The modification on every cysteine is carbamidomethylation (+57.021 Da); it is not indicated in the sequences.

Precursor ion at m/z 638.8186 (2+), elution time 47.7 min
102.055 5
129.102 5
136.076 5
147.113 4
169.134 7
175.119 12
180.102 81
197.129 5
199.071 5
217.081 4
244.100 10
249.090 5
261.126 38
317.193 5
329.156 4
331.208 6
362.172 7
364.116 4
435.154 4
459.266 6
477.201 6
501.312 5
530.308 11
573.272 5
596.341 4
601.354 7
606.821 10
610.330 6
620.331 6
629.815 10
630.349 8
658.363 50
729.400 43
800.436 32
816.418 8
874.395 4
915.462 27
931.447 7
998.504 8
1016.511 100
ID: LM[Oxidation]TDAAGAAQGVR, 99%
Mods: oxidation on M2 | Calculated mass: 1275.6241 Da | Precursor error: -1.2 ppm | Explained intensity: 67%
Fragment ions: 175.119 y1 +R | 331.208 y3 +GV | 459.266 y4 +Q | 530.308 y5 +A | 658.363 y7 +GA | 729.400 y8 +A | 800.436 y9 +A | 915.462 y10 +D | 1016.511 y11 +T | 261.126 b2 +LM[Oxidation] | 362.172 b3 +T | 477.201 b4 +D | 998.504 y11-H2O | 573.272 y12-H2O(2+) | 197.129 b2-CH4SO | 606.821 precursor-CH4SO(2+) | 629.815 precursor-H2O(2+) | 249.090 internal M[Oxidation]T | 364.116 internal M[Oxidation]TD | 435.154 internal M[Oxidation]TDA
Likely interfering peptide: ESEDGEEALAAR/2 at m/z 638.78, with 217.081 b2 | 317.193 y3 | 501.312 y5 | 816.418 y8 | 931.447 y9

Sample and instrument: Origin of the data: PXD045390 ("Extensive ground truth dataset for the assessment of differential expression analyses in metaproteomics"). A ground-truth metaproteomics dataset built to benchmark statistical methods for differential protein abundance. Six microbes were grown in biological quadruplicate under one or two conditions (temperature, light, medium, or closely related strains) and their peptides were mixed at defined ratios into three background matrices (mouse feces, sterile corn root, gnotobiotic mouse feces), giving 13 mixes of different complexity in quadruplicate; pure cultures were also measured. The sample was digested using trypsin. How were the spectra acquired? On Orbitrap Exploris 480, using HCD.